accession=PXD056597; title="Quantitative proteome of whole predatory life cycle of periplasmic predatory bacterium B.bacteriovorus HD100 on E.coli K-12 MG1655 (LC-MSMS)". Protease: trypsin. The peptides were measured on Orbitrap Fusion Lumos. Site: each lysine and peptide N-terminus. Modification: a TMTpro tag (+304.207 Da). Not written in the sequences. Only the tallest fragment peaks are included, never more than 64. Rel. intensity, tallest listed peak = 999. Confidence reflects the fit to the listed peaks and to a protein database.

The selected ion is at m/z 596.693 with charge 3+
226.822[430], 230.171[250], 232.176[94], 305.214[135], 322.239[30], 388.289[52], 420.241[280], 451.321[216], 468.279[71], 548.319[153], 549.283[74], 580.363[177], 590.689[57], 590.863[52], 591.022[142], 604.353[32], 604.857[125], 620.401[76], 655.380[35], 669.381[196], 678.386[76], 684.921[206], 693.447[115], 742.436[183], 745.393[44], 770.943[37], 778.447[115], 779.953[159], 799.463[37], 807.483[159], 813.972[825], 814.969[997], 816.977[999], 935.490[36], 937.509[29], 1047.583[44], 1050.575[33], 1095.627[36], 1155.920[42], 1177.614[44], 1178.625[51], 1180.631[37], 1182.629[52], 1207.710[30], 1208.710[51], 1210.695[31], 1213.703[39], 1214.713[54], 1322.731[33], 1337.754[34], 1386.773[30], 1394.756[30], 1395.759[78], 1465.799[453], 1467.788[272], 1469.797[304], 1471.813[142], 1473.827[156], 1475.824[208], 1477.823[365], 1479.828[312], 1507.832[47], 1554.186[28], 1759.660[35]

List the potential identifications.
DEKNLEK
How sure: very strong, 99%

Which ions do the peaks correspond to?
m/z 305.214: cleaved tag
m/z 420.241: b1
m/z 451.321: y1
m/z 548.319: b4(2+)
m/z 549.283: b2
m/z 580.363: y2
m/z 590.689: precursor-H2O(3+)
m/z 591.022: precursor-NH3(3+)
m/z 604.857: b5(2+)
m/z 620.401: y5(2+)
m/z 669.381: b6(2+)
m/z 684.921: y6(2+)
m/z 693.447: y3
m/z 807.483: y4
m/z 1095.627: b4
m/z 1208.710: b5
m/z 1337.754: b6

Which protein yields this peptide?
Pyruvate kinase (pykA, Q6MLB5), residues 19 to 25.

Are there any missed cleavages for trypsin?
Uncut after K3; total 1.

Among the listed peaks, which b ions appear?
b1, b2, b4, b5 and b6.

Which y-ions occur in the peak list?
y1, y2, y3, y4, y5 and y6.